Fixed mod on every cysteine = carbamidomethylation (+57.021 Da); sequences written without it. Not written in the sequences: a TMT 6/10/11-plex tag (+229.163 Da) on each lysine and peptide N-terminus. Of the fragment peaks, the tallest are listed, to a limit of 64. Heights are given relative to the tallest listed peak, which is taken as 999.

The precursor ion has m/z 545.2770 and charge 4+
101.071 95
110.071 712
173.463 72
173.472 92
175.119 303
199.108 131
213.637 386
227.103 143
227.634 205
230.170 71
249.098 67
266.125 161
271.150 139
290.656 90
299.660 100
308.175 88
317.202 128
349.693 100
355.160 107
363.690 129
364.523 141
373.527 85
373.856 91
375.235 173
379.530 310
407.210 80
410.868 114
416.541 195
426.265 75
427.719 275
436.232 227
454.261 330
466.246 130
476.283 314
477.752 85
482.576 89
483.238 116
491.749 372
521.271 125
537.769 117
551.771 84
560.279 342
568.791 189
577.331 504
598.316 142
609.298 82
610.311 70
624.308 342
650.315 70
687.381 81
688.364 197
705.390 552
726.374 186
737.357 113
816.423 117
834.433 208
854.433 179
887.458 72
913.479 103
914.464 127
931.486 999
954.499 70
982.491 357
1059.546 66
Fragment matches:
mz,ion
175.119,y1
375.235,y3
476.283,y4
577.331,y5
705.390,y6
834.433,y7
931.486,y8
466.246,y8^2
1059.546,y9
317.202,b1
454.261,b2
227.634,b2^2
271.150,b3^2
598.316,b4
299.660,b4^2
726.374,b5
363.690,b5^2
854.433,b6
427.719,b6^2
982.491,b7
491.749,b7^2
560.279,b8^2
373.856,b8^3
624.308,b9^2
416.541,b9^3
737.357,b11^2
687.381,y6-H2O
688.364,y6-NH3
816.423,y7-H2O
913.479,y8-H2O
914.464,y8-NH3
521.271,y9-H2O^2
290.656,b4-H2O^2
483.238,b7-NH3^2
551.771,b8-NH3^2
426.265,a2
954.499,a7
199.108,int PE-CO
227.103,int PE
266.125,int QH
355.160,int QPE
101.071,imm(Q)
110.071,imm(H)
230.170,cleaved tag
Proposed peptide: SHSGQQQHQPEQTTTVR
Posterior probability: 99%
Not ruled out: none close
Mods: only the fixed ones
Calculated mass: 2177.0776 Da
Error: +0.6 ppm
Protein match: Sacsin/Nov domain-containing protein (CTHT_0067550, G0SGU0)
Protein's organism: Chaetomium thermophilum
Precursor neutral mass: 2177.079 Da
Order taken from the database: T15-V16

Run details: The analysed material came from Thermochaetoides thermophila. Sample details: strain: CGMCC 3.17990; material: mycelium; medium: CCM medium; time: 3 days growth; temperature: 30, 50 and 55 °C mixed in one TMT set; fraction: 2. Peptides were produced with trypsin as the protease. These are HCD spectra acquired on Q Exactive Plus.